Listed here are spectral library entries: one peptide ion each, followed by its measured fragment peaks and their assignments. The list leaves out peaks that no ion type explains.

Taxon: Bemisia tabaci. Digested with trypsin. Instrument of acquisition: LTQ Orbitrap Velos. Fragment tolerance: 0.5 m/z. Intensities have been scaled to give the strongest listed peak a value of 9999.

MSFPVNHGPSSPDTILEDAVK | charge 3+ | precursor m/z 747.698
550.9(796) = y10++
561.3(218) = y5
674.4(623) = y6
675.2(2580) = y19+++
677.1(9999) = b13++
787.4(210) = y7
840.5(271) = y16++
888.5(300) = y8
938.6(6352) = y18++
1012.1(1616) = y19++
1047.9(201) = b20++
1055.6(1711) = y20++
1100.5(422) = y10
1101.4(226) = y10 isotope
1141.3(381) = b11
Est. probability: 0.99